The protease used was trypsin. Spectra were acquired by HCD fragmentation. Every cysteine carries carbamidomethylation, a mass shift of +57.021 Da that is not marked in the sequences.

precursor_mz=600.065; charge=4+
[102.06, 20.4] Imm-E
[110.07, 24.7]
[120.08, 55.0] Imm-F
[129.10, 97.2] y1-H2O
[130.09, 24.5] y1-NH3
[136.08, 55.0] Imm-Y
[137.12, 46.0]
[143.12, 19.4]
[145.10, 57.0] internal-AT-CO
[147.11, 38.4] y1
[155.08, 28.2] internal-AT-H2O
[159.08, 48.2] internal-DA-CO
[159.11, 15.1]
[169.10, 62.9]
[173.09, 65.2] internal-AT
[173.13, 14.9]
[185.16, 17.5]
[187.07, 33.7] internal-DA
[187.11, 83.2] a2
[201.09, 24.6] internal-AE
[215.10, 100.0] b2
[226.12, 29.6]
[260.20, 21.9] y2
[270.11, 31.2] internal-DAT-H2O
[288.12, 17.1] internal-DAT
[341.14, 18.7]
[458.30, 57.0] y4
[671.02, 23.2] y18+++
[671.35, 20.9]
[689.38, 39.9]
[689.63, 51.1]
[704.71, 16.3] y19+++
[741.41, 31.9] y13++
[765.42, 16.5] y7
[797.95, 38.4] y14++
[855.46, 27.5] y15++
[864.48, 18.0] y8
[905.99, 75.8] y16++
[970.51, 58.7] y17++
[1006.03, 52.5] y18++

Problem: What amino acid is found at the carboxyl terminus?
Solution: K, that is, lysine.

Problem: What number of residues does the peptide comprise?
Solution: The peptide has 22 residues.

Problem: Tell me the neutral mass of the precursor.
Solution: Subtract 1.00728 from the m/z and multiply the result by 4: 2396.231 Da.

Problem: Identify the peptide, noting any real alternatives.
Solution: VDATAETDLAKRFDVSGYPTLK 99%

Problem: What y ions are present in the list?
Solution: y1, y2, y4, y7, y8, y13, y14, y15, y16, y17, y18 and y19.

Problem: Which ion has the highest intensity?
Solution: m/z 215.10 is b2: the first 2 residues (VD), charge 1+.

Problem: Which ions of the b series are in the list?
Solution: b2.

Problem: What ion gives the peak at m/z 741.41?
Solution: Peak at m/z 741.41, assigned y13++: the last 13 residues (AKRFDVSGYPTLK), charge 2+.